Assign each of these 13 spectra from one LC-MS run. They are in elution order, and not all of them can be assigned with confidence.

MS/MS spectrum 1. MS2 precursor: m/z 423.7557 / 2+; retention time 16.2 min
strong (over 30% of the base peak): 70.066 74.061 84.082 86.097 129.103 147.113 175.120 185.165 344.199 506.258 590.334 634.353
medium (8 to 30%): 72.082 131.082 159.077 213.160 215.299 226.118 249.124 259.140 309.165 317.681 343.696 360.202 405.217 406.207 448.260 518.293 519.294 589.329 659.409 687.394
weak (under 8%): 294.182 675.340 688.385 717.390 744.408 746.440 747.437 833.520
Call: VIKETTR - 0.65; or something else - 0.35
Fragment annotation:
m/z 72.082: imm V
m/z 74.061: imm T
m/z 84.082: imm K-NH3
m/z 86.097: imm L/I
m/z 175.120: y1+
m/z 185.165: a2+
m/z 213.160: b2+
m/z 259.140: y2-NH3+
m/z 309.165: y5-NH3++
m/z 317.681: y5++
m/z 506.258: y4+
m/z 634.353: y5+
m/z 747.437: y6+

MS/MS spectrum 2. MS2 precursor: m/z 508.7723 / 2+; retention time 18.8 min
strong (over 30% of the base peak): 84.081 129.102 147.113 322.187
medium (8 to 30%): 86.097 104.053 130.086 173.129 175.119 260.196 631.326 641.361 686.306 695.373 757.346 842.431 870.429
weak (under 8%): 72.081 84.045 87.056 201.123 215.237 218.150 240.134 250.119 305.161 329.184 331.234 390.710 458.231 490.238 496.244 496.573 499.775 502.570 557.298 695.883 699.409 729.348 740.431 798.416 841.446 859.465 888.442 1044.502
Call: no confident match

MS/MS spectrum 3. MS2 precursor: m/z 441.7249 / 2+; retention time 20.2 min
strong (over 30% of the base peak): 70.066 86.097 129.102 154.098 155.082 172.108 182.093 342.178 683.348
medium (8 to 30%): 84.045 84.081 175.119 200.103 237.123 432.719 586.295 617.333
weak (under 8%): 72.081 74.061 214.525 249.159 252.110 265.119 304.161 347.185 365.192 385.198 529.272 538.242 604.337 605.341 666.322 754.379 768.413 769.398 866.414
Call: unidentified

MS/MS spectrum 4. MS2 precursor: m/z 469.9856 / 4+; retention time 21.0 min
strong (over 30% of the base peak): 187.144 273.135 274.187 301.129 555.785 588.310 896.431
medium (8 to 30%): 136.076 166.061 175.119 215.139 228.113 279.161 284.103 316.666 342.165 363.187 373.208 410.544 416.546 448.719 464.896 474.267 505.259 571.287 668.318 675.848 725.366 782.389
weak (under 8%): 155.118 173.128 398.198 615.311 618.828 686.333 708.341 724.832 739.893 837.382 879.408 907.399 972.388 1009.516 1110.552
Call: no confident match
Some peaks fit a peptide that may have been co-isolated: YHTINGHNAEVR/3 at m/z 470.90, with y1+ 175.119, y2+ 274.187, b2+ 301.129, y4+ 474.267, y5+ 588.310, y6+ 725.366, y7+ 782.389, y8+ 896.431, y9+ 1009.516

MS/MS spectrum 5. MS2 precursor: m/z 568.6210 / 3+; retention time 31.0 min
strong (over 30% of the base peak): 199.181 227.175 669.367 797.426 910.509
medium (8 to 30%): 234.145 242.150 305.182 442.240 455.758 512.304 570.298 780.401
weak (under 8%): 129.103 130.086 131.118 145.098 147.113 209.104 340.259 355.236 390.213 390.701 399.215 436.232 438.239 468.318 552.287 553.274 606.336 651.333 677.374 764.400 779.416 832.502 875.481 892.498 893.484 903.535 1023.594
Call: none found

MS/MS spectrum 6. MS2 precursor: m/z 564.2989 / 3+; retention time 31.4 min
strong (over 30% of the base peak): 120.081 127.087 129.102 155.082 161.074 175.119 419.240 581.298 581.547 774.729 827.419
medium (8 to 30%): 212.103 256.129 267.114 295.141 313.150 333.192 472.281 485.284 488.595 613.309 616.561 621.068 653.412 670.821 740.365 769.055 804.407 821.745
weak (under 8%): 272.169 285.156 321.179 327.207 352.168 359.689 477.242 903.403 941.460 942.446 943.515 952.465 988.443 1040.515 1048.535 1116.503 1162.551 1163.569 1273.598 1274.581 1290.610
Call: unknown

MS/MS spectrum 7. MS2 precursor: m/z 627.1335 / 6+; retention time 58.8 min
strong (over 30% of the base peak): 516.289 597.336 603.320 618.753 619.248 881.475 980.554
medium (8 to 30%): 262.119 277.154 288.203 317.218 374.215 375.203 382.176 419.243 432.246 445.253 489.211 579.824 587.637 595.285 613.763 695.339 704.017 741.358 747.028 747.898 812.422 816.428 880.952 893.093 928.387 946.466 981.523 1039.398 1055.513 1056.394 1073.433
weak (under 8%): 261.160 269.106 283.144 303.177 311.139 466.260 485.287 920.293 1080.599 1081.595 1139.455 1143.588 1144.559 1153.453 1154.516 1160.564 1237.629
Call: no reliable match

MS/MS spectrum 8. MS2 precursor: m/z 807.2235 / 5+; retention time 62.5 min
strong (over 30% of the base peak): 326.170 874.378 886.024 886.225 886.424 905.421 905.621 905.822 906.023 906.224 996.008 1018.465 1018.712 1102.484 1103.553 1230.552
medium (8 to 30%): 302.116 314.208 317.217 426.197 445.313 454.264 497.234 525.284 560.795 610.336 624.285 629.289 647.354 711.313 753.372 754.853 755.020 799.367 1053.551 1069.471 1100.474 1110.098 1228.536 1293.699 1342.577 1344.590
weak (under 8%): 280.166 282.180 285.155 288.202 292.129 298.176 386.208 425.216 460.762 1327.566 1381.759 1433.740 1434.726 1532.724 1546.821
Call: no peptide assigned

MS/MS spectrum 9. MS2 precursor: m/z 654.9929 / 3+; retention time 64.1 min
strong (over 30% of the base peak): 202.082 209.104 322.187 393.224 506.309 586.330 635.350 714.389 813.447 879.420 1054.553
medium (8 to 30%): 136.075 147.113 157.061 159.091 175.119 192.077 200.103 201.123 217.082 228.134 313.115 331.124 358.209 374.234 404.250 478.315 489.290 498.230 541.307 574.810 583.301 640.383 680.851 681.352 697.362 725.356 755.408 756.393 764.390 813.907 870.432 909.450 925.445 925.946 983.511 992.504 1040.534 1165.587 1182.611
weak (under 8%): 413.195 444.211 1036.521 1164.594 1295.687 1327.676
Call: not identified
Some peaks fit a peptide that may have been co-isolated: AHLALEEDLNSEIQALDDVHKEK/4 at m/z 655.08, with y1+ 147.113, b2+ 209.104, b3+ 322.187, b4+ 393.224, y3+ 404.250, b5+ 506.309, y4+ 541.307, b6+ 635.350, y6+ 755.408, b7+ 764.390, y7+ 870.432, b8+ 879.420, y8+ 983.511, b9+ 992.504, y9+ 1054.553, y10+ 1182.611, y11+ 1295.687

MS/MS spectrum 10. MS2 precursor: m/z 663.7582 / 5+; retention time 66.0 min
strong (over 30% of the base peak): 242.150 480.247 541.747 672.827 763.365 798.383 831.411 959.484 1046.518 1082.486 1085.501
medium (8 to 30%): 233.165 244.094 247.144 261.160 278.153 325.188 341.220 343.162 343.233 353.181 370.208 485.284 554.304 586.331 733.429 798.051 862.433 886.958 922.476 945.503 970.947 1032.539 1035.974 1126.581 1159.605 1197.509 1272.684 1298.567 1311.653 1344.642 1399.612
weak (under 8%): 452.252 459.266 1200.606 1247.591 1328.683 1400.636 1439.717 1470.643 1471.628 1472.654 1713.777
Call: no peptide assigned
Some peaks fit a peptide that may have been co-isolated: FANEEKLLSPVQDLEMK/3 at m/z 664.34, with y2+ 278.153, y6+ 763.365, y7+ 862.433, b8+ 945.503, y8+ 959.484, b9+ 1032.539, y9+ 1046.518, y10+ 1159.605, y11+ 1272.684

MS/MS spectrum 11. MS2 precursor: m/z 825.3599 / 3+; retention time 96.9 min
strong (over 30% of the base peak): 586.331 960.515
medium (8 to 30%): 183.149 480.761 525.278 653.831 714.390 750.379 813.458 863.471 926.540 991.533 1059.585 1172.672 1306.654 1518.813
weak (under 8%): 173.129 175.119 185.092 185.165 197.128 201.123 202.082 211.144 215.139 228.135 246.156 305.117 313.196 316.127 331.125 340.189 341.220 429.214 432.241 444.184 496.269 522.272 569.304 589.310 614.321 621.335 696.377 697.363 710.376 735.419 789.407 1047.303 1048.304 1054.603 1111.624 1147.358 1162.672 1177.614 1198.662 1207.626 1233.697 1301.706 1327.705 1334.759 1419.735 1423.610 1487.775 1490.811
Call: no confident match

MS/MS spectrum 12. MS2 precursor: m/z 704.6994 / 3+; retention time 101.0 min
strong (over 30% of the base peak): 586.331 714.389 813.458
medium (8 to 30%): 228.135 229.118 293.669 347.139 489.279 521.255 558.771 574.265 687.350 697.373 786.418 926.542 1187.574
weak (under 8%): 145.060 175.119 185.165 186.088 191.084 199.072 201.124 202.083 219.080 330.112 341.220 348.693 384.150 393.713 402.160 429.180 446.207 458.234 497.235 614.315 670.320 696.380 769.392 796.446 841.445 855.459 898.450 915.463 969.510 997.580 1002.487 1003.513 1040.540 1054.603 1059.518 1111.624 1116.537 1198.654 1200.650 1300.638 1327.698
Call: unassigned

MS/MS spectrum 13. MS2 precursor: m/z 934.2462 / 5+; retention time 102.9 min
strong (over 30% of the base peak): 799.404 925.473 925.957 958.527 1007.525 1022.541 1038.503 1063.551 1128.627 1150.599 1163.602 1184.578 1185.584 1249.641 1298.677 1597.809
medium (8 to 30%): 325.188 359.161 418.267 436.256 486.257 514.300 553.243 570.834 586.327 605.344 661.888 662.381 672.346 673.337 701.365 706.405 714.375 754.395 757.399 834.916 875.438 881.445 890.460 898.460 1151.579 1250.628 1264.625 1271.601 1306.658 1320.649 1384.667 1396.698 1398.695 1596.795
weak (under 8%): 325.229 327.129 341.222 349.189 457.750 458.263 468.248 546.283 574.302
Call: not identified

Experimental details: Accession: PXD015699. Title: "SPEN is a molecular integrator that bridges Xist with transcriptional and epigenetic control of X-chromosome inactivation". Taxonomy: Mus musculus. Sample details: material: nuclear extract; extract: GFP-trap immunoprecipitate. Digestion: trypsin. Instrument = Q Exactive HF-X; fragmentation = HCD.